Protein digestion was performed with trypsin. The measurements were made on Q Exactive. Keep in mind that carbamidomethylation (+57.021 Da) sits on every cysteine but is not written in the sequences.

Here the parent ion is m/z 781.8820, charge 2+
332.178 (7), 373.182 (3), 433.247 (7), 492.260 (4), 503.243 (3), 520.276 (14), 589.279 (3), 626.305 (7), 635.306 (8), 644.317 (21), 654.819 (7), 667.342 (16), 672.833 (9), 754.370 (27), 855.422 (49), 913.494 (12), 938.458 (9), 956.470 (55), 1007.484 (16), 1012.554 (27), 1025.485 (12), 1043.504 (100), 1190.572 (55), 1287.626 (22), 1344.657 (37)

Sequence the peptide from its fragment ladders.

The uncharged mass of the precursor at m/z 781.8820 (2+) is 1561.749 Da.

Take water plus a proton (19.018) as the start and read the y series from the C-terminus:
y ion 433.247: +414.229 = a stretch that the mass alone does not identify
y ion 520.276: +87.029 = S
y ion 667.342: +147.066 = F
y ion 754.370: +87.028 = S
y ion 855.422: +101.052 = T
y ion 956.470: +101.048 = T
y ion 1043.504: +87.034 = S
y ion 1190.572: +147.068 = F
y ion 1287.626: +97.054 = P
y ion 1344.657: +57.031 = G
Remainder from the last y ion to MH+: 218.10 = possibly A + F

Together the steps give (218.10 Da)GPFSTTSFS(414.229 Da), with each open stretch written as its mass.

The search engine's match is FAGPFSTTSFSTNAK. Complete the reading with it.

- FA: calculated 218.106, observed 218.10
- TNAK: calculated 414.223, observed 414.229
Whole peptide: calculated 1561.741 Da, measured 1561.749.

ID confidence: almost certain
Peaks accounted for: y4 (433.247) | y5-NH3 (503.243) | y5 (520.276) | b6-H2O (589.279) | y12-H2O++ (635.306) | y12++ (644.317) | y6 (667.342) | y13++ (672.833) | y7 (754.370) | y8 (855.422) | y9-H2O (938.458) | y9 (956.470) | b10-H2O (1025.485) | y10 (1043.504) | y11 (1190.572) | y12 (1287.626) | y13 (1344.657)